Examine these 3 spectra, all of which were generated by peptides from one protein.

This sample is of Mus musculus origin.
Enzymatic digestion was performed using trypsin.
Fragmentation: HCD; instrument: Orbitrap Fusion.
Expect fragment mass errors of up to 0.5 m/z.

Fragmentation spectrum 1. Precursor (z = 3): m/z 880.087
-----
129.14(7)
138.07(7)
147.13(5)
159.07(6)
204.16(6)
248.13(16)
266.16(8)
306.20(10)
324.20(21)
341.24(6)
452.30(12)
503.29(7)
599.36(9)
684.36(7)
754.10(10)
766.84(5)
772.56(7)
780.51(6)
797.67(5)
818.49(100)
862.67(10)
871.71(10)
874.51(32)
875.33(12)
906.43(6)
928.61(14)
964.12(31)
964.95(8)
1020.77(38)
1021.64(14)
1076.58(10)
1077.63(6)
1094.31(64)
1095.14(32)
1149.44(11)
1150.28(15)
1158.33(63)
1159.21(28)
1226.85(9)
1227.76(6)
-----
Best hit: SVHQFLAMCDRDETPQGVKYTGR
Reliability: 0.99
Ion assignments:
-----
129.14(7) "unassigned"
138.07(7) "unassigned"
147.13(5) "unassigned"
159.07(6) "a2"
204.16(6) "unassigned"
248.13(16) "unassigned"
266.16(8) "unassigned"
306.20(10) "b3-H2O"
324.20(21) "b3"
341.24(6) "unassigned"
452.30(12) "b4"
503.29(7) "unassigned"
599.36(9) "b5"
684.36(7) "a6"
754.10(10) "y13^2"
766.84(5) "unassigned"
772.56(7) "y20^3"
780.51(6) "y7"
797.67(5) "unassigned"
818.49(100) "y21^3"
862.67(10) "y15^2"
871.71(10) "unassigned"
874.51(32) "p-H2O^3"
875.33(12) "unassigned"
906.43(6) "unassigned"
928.61(14) "y16^2"
964.12(31) "y17^2"
964.95(8) "unassigned"
1020.77(38) "y18^2"
1021.64(14) "unassigned"
1076.58(10) "unassigned"
1077.63(6) "unassigned"
1094.31(64) "y19^2"
1095.14(32) "unassigned"
1149.44(11) "y20-H2O^2 or y20-NH3^2"
1150.28(15) "unassigned"
1158.33(63) "y20^2"
1159.21(28) "unassigned"
1226.85(9) "y21^2"
1227.76(6) "unassigned"
-----

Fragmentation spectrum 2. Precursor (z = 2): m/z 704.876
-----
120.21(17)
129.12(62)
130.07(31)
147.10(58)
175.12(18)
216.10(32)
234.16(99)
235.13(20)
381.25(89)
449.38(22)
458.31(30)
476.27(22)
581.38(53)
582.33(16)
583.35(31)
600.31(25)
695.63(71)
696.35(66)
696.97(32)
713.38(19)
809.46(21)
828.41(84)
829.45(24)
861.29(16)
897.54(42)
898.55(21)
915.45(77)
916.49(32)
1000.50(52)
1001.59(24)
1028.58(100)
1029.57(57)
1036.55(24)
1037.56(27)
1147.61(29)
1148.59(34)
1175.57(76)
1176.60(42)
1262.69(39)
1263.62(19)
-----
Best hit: RESLNIDSIFSK
Reliability: 0.99
Ion assignments:
-----
120.21(17) "immonium F"
129.12(62) "a1 or y1-H2O"
130.07(31) "unassigned"
147.10(58) "y1"
175.12(18) "unassigned"
216.10(32) "y2-H2O"
234.16(99) "y2"
235.13(20) "unassigned"
381.25(89) "y3"
449.38(22) "b8-H2O^2"
458.31(30) "a4"
476.27(22) "y4-H2O"
581.38(53) "y5"
582.33(16) "unassigned"
583.35(31) "b5-NH3"
600.31(25) "b5"
695.63(71) "p-H2O^2"
696.35(66) "y6"
696.97(32) "unassigned"
713.38(19) "b6"
809.46(21) "y7"
828.41(84) "b7"
829.45(24) "b7+i"
861.29(16) "unassigned"
897.54(42) "unassigned"
898.55(21) "unassigned"
915.45(77) "b8"
916.49(32) "b8+i"
1000.50(52) "unassigned"
1001.59(24) "unassigned"
1028.58(100) "b9"
1029.57(57) "b9+i"
1036.55(24) "y9"
1037.56(27) "unassigned"
1147.61(29) "a10"
1148.59(34) "unassigned"
1175.57(76) "b10"
1176.60(42) "b10+i"
1262.69(39) "b11"
1263.62(19) "b11+i"
-----

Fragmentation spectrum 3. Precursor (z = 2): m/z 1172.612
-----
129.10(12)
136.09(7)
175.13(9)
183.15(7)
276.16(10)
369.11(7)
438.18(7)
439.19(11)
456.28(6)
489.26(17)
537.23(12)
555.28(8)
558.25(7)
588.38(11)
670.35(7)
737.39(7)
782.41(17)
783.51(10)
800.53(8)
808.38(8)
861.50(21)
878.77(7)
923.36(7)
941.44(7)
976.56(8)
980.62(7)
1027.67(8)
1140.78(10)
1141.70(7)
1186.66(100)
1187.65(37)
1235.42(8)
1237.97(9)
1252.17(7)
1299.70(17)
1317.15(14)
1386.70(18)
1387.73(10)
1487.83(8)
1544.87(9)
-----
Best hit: ELGSSVNLGTSLPLDSWVNVTR
Reliability: 0.99
Ion assignments:
-----
129.10(12) "unassigned"
136.09(7) "unassigned"
175.13(9) "y1"
183.15(7) "unassigned"
276.16(10) "y2"
369.11(7) "b4-H2O"
438.18(7) "unassigned"
439.19(11) "unassigned"
456.28(6) "b5-H2O"
489.26(17) "y4"
537.23(12) "unassigned"
555.28(8) "b6-H2O"
558.25(7) "unassigned"
588.38(11) "y5"
670.35(7) "b7-NH3"
737.39(7) "unassigned"
782.41(17) "b8-H2O"
783.51(10) "unassigned"
800.53(8) "b8"
808.38(8) "unassigned"
861.50(21) "y7"
878.77(7) "unassigned"
923.36(7) "unassigned"
941.44(7) "b10-NH3"
976.56(8) "y8"
980.62(7) "unassigned"
1027.67(8) "b11-H2O"
1140.78(10) "unassigned"
1141.70(7) "unassigned"
1186.66(100) "y10"
1187.65(37) "y10+i"
1235.42(8) "unassigned"
1237.97(9) "unassigned"
1252.17(7) "unassigned"
1299.70(17) "y11"
1317.15(14) "unassigned"
1386.70(18) "y12"
1387.73(10) "y12+i"
1487.83(8) "y13"
1544.87(9) "y14"
-----

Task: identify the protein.
Ubiquitin carboxyl-terminal hydrolase 54 (Usp54, Q8BL06).